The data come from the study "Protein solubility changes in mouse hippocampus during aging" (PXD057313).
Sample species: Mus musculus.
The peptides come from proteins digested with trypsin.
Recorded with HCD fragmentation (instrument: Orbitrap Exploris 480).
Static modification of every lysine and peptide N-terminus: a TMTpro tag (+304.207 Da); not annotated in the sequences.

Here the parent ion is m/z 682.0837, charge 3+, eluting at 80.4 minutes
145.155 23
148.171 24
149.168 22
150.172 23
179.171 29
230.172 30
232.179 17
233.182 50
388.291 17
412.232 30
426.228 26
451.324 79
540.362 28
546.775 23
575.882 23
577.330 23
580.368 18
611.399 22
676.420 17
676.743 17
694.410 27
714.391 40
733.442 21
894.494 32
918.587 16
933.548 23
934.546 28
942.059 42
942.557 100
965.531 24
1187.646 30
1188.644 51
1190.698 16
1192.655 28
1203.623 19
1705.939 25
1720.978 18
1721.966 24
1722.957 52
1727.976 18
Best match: TKLQAAENEK
Certainty: 99%
Modified residues: only the fixed ones
Intensity explained: 24%
Measured neutral mass: 2043.229 Da
Fragment assignments:
m/z 451.324: y1
m/z 894.494: y5
m/z 412.232: y4++
m/z 540.362: b4++
m/z 694.410: y3
m/z 965.531: y6
m/z 575.882: b5++
m/z 611.399: b6++
m/z 580.368: y2